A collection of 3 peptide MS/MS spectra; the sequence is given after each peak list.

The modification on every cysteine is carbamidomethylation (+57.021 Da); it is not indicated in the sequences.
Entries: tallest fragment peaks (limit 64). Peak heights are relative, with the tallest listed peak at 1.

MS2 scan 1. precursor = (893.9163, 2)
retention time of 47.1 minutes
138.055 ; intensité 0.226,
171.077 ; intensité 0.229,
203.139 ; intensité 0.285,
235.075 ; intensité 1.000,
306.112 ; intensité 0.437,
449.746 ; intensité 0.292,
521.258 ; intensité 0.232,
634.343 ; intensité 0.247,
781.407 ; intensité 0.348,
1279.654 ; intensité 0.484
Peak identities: y5 = 521.26 | y6 +L = 634.34 | y7 +F = 781.41 | y12 = 1279.65 | b2 +M[Oxidation]S = 235.08 | b3 +A = 306.11 | b2-64 = 171.08
Potential peptides:
* M[Oxidation]SASDPNSSIFLTDSAK | 90%
Elemental formula: C74H119N19O30S
Precursor mass error: +5.0 ppm
Organism: Equus caballus

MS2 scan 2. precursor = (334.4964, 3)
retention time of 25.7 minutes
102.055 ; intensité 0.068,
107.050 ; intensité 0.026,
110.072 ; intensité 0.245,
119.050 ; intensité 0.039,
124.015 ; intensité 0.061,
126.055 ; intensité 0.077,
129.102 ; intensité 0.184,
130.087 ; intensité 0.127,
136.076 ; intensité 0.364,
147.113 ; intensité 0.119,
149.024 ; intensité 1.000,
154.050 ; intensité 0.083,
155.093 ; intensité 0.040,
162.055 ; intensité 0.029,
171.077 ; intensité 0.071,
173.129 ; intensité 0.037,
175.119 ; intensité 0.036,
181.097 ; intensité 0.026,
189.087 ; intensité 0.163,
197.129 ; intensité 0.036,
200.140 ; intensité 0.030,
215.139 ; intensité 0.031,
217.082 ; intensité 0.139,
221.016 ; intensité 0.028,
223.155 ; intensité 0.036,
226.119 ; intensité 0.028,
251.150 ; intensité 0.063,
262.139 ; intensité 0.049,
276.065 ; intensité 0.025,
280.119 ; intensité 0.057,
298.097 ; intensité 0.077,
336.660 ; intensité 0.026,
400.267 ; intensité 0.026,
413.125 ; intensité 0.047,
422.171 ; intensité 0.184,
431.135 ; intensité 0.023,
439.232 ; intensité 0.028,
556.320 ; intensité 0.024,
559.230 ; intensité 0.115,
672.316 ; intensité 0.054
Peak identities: y1 +K = 147.11 | y2 +D = 262.14 | y3 +C = 422.17 | y4 +H = 559.23 | y4(2+) = 280.12 | y5 +L = 672.32 | y5(2+) = 336.66 | y1-18 = 129.10 | y1-17 = 130.09 | a2 = 173.13 | int(HCD) = 413.13 | imm. E = 102.06 | imm. H = 110.07
Potential peptides:
* LSELHCDK | 99%
Elemental formula: C41H68N12O15S
Precursor mass error: +2.6 ppm

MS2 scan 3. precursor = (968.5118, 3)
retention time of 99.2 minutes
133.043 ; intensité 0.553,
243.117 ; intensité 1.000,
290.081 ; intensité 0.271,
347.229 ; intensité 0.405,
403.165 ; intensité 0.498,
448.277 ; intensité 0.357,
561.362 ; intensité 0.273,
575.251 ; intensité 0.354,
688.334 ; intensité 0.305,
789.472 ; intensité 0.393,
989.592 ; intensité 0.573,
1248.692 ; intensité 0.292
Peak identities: y3 +SLK = 347.23 | y4 +T = 448.28 | y5 +L = 561.36 | y7 +VE = 789.47 | y9 +SL = 989.59 | y11 +CV = 1248.69 | b5 = 575.25 | b6 +L = 688.33 | int(CE) = 290.08 | int(CEL) = 403.17 | imm. C(cam) = 133.04
Potential peptides:
* TACELLGQLQAEVLECVSLVELTSLK | 90%
Elemental formula: C125H215N31O43S2
Precursor mass error: +3.6 ppm
Organism: Equus caballus

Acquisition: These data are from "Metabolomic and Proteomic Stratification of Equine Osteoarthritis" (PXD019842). The specimen is from Equus caballus. Synovial fluid from horses with varying osteoarthritis severity was analysed by label-free proteomics, both native and after ProteoMiner depletion. The study aims to find protein markers that stratify osteoarthritis severity. Synovial fluid treated with hyaluronidase and filtered; native or ProteoMiner-depleted; trypsin (plus Lys-C for depleted) digestion; nanoLC Q Exactive, 60, 90 or 120 min gradients. The sample was digested using trypsin. Acquired on Q Exactive.